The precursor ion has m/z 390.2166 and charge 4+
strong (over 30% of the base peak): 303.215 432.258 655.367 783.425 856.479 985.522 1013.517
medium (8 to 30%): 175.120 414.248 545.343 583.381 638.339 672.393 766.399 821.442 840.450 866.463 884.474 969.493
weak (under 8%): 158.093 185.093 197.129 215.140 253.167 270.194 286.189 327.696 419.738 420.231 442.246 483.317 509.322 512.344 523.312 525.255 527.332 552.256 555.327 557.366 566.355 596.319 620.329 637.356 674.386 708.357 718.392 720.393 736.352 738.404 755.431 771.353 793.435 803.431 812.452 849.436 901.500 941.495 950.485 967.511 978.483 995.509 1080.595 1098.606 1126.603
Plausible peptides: {"LRGRGDQTEIEKR": "99%"}
Modified residues: none
Mass error: -0.6 ppm
Explained intensity: 75%
Backbone bonds with an ion: 9 of 12
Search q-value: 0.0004
Precursor neutral mass: 1556.837 Da
Specificity: one end was not made by the enzyme
Stretches of unproven order: L1-R2, G3-R4, G5-D6
Annotated peaks: 175.120 -> y1, 303.215 -> y2, 432.258 -> y3, 545.343 -> y4, 674.386 -> y5, 270.194 -> b2, 483.317 -> b4, 655.367 -> b6, 783.425 -> b7, 884.474 -> b8, 1013.517 -> b9, 1126.603 -> b10, 158.093 -> y1-17, 286.189 -> y2-17, 414.248 -> y3-18, 527.332 -> y4-18, 253.167 -> b2-17, 523.312 -> b5-17, 637.356 -> b6-18, 638.339 -> b6-17, 766.399 -> b7-17, 866.463 -> b8-18, 995.509 -> b9-18, 755.431 -> a7, 856.479 -> a8, 985.522 -> a9, 1098.606 -> a10

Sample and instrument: Material from Caenorhabditis elegans was analysed. Conditions of this sample: strain: syp-4::ha(ie29); gfp::cosa-1(meIs8); genotype: HA-tagged SYP-4, GFP-tagged COSA-1; material: meiotic nuclei from germline; time: young adult (48 hours after L1); medium: peptone-enriched nematode growth medium with E. coli OP50; treatment: bait: anti-HA antibody (SYP-4::HA); extract: anti-HA immunoprecipitation, in-gel digestion. Enzyme used for proteolysis: chymotrypsin.